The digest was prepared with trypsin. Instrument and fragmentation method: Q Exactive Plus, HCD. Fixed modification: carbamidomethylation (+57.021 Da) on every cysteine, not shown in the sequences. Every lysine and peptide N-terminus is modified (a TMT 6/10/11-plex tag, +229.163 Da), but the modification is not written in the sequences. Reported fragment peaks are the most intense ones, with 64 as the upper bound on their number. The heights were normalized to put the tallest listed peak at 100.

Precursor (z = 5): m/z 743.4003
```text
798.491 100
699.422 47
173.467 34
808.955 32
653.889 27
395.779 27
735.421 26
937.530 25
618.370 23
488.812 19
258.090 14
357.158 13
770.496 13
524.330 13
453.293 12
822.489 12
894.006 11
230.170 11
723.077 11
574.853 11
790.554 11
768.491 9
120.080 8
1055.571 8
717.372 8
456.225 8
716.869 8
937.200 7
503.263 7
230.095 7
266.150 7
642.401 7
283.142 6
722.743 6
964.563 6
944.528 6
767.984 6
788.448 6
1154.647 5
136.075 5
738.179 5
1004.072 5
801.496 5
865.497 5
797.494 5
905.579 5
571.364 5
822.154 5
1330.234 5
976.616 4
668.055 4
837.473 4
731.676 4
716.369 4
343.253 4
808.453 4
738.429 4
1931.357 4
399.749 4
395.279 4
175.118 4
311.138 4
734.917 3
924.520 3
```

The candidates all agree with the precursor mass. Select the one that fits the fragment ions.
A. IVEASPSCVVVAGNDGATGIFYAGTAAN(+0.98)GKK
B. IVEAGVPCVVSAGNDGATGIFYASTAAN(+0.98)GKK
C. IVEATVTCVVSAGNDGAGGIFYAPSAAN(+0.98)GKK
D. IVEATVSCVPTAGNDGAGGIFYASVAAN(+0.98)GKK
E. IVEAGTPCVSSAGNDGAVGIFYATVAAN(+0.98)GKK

B; IVEAGVPCVVSAGNDGATGIFYASTAAN(+0.98)GKK.

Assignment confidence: 99%
Matched peaks: {"120.08": "Imm-F", "136.08": "Imm-Y", "230.10": "internal PC-CO", "230.17": "tag ion", "258.09": "internal PC", "283.14": "internal FY-CO", "311.14": "internal FY", "343.25": "b1", "357.16": "internal VPC", "395.78": "y3++", "453.29": "y4++", "456.23": "internal VPCV", "488.81": "y5++", "524.33": "y6++", "571.36": "b3", "574.85": "y7++", "618.37": "y8++", "642.40": "b4", "653.89": "y9++", "699.42": "b5", "735.42": "y10++", "770.50": "a6", "790.55": "y3", "798.49": "b6", "808.96": "y11++", "865.50": "y12++", "894.01": "y13++", "905.58": "y4", "944.53": "y14++", "976.62": "y5", "1055.57": "b8", "1154.65": "b9"}